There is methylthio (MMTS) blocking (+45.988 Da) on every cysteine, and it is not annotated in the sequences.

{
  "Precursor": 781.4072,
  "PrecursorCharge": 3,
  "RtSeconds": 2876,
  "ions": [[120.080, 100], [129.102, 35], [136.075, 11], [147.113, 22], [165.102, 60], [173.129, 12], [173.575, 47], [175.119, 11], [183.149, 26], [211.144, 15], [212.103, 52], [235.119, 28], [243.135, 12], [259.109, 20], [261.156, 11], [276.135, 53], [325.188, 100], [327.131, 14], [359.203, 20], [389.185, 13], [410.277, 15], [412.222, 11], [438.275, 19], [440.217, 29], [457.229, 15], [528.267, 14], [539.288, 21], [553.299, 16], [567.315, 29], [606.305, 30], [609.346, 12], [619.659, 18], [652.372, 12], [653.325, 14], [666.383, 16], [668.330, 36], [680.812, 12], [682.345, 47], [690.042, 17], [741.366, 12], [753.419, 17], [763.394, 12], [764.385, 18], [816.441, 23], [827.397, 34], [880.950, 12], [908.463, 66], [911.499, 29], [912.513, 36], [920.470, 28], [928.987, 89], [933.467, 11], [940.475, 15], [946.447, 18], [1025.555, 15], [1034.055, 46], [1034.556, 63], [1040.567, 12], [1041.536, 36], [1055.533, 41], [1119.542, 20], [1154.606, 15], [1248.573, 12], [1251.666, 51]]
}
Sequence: FQPLPHENKPLTLSSYQTNK
P(correct): 99%
Could also be: none close
Precursor mass error: -2.9 ppm
Explained intensity: 39%
Bond coverage: 10 of 19
Organism: Mus musculus
Order taken from the database: F1-Q2, P3-L4, P5-K9, Y16-T18
Ions assigned:
120.080,immonium F
928.987,y16++
1034.556,y18++ isotope
276.135,b2
1251.666,y11
1034.055,y18++
1041.536,y9
129.102,y1-H2O
827.397,y7
606.305,internal PHENK
920.470,y16-NH3++
147.113,y1
259.109,b2-NH3
946.447,b8-NH3
940.475,y8
1154.606,y10
653.325,y5
136.075,immonium Y
261.156,y2

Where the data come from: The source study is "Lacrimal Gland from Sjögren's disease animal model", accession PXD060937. The origin of the sample is Mus musculus. The study compares the lacrimal gland proteome of a mouse model of Sjögren's disease and aqueous-deficient dry eye with wild-type control mice. Lacrimal glands from 38-week-old male NOD-derived NOR/LtJ mice and age- and sex-matched BALB/c controls were analysed by label-free quantitative proteomics. Digested with trypsin. Spectra were acquired by HCD fragmentation; the instrument was Orbitrap Fusion ETD.